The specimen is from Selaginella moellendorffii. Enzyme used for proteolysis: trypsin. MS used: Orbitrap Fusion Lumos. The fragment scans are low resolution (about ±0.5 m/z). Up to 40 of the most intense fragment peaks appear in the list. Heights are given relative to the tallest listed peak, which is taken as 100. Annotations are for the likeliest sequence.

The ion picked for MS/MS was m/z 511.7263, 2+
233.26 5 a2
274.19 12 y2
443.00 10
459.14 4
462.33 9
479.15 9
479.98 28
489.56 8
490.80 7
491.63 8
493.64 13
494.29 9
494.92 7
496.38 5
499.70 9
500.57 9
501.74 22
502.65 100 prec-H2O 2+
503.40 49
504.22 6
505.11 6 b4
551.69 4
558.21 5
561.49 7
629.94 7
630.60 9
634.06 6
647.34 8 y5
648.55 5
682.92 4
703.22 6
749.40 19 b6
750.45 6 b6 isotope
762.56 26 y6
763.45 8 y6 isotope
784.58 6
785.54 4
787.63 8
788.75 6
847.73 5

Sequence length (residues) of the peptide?
A total of 8 residues.

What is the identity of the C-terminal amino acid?
Residue: arginine (R).

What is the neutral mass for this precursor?
In daltons, 1021.438, from (m/z − 1.00728) × 2.

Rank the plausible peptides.
- M[Oxidation]LDEEDVR, probability 98%

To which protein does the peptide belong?
Uncharacterized protein (SELMODRAFT_98463, D8RPG5), residues 2627 to 2634; it is shared, with other genes numbering 1.

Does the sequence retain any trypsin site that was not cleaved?
It has none.

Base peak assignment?
For m/z 502.65, the assignment is prec-H2O 2+: the whole peptide after loss of water.

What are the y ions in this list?
y2, y5 and y6.